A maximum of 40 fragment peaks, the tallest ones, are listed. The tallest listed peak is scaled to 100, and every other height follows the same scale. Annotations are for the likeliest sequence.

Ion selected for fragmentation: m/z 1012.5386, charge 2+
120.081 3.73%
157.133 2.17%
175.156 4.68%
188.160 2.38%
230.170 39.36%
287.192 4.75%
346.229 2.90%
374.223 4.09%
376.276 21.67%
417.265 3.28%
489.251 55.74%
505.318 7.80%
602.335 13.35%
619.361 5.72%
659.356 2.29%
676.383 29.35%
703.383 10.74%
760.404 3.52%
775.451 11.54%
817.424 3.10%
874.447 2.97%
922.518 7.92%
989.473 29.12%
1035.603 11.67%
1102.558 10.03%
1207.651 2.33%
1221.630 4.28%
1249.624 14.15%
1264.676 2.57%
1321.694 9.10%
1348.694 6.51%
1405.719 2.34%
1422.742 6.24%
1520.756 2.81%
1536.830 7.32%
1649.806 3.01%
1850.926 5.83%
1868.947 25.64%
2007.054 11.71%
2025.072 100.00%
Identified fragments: 376.276 [y1], 505.318 [y2], 619.361 [y3], 676.383 [y4], 775.451 [y5], 922.518 [y6], 1035.603 [y7], 1207.651 [y9], 1264.676 [y10], 1321.694 [y11], 1422.742 [y12], 287.192 [b1], 374.223 [b2], 489.251 [b3], 602.335 [b4], 703.383 [b5], 760.404 [b6], 817.424 [b7], 874.447 [b8], 989.473 [b9], 1102.558 [b10], 1249.624 [b11], 1348.694 [b12], 1405.719 [b13], 659.356 [y4-NH3], 346.229 [a2], 1221.630 [a11], 120.081 [imm F], 230.170 [cleaved tag]
Top hit: (tmt)-GSDLTGGGDLFVGNEK(tmt)
How sure: 99%
Modified residues: a TMT 6/10/11-plex tag on the N-terminus and a TMT 6/10/11-plex tag on K16
Elemental formula: C82[13C]8H144N20[15N]2O30
Calculated monoisotopic mass: 2023.0628 Da
Error: -0.1 ppm
Share of listed intensity explained: 66%
Bond coverage: 15 of 15
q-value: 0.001
Source protein: Keratin, type I cytoskeletal 20 (KRT20, P35900)
Measured neutral mass: 2023.063 Da
Peptide ends: one end was not made by the enzyme
Residues the ladder does not order: none

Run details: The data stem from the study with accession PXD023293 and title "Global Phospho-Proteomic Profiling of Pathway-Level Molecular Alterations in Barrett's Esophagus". Biological source: Homo sapiens. Sample details: material: esophageal biopsy; multiplexed: Barrett's esophagus, paired adjacent normal and non-Barrett's control biopsies. The sample was digested using trypsin. Measured on Q Exactive HF-X. Multiply charged fragments may be listed at their singly charged m/z, since the data were charge-deconvoluted.